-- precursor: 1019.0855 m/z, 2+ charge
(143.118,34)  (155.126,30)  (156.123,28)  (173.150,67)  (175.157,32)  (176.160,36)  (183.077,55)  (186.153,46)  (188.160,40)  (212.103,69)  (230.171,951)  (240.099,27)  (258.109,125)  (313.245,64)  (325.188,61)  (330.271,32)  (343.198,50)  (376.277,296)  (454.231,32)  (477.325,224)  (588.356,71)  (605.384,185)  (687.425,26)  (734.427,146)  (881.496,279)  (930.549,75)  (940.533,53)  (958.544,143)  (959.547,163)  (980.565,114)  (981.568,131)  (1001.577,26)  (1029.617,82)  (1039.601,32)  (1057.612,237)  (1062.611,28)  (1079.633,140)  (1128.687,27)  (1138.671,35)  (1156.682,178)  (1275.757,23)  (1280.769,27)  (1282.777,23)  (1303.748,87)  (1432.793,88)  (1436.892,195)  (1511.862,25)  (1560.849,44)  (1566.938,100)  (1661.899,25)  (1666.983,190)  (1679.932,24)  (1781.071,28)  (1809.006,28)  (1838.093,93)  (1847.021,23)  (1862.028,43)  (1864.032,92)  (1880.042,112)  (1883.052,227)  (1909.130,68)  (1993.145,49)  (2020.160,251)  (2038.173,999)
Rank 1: EAGITEK[TMT6plex]VVFEQTK[TMT6plex] [very high, 99%]
Chemical formula: C86[13C]8H155N19[15N]2O28; Share of listed intensity explained: 62%; Protein's organism: Homo sapiens
Matched peaks: 230.171 (cleaved tag), 376.277 (y1), 881.496 (y5), 1057.612 (b8), 477.325 (y2), 1436.892 (y8), 1666.983 (y10), 605.384 (y3), 1156.682 (b9), 959.547 (b7 isotope), 734.427 (y4), 958.544 (b7), 1079.633 (y7), 981.568 (y6 isotope), 258.109 (b3), 980.565 (y6), 1432.793 (b11), 1303.748 (b10), 1029.617 (a8), 930.549 (a7), 588.356 (y3-NH3), 183.077 (b2-H2O), 940.533 (b7-H2O), 343.198 (AGIT internal), 1560.849 (b12), 1138.671 (b9-H2O), 1039.601 (b8-H2O), 454.231 (b5-H2O), 1062.611 (y7-NH3), 240.099 (b3-H2O), 1128.687 (a9), 687.425 (TEK[TMT6plex]V internal), 1661.899 (b13), 1275.757 (a10)

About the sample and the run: Organism: Homo sapiens. Conditions of this sample: strain: iPSC line with NKX2-1 GFP and SFTPC tdTomato reporters; material: iPSC-derived alveolar epithelial type 2 cells; genotype: doxycycline-inducible KRAS G12D in AAVS1; extract: whole proteome; tmt mix: doxycycline vs vehicle. Digestion of the proteins employed trypsin. These spectra were measured on Q Exactive HF-X. Charge deconvolution was applied to those fragments whose charge was readable.